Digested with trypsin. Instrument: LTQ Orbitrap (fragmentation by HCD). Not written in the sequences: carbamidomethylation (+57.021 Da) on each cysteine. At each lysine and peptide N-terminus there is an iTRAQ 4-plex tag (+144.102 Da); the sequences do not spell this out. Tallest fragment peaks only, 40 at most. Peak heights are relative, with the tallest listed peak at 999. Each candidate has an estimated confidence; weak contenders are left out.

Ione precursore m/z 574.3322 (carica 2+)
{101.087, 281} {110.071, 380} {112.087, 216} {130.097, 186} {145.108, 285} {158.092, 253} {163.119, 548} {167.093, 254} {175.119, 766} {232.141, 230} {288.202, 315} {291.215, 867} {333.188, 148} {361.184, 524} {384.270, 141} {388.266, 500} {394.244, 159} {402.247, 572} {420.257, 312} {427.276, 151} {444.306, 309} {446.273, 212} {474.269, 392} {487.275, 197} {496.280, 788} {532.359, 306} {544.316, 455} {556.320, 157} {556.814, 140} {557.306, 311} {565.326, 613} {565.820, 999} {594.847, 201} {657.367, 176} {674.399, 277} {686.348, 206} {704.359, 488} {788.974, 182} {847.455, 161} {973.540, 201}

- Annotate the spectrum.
  imm(R-17) at 112.087; tag ion at 145.108; y1-17 at 158.092; y1 at 175.119; b1 at 232.141; a2 at 333.188; b2 at 361.184; y6^2 at 394.244; y3-17 at 427.276; y3 at 444.306; a3 at 446.273; b3 at 474.269; b7^2 at 487.275; y4-17 at 556.320; b4-18 at 557.306; p-18^2 at 565.326; p-17^2 at 565.820; y5-17 at 657.367; y5 at 674.399; b5-18 at 686.348; b5 at 704.359; b7 at 973.540

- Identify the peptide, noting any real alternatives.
  SEITELRR
P(correct): 99%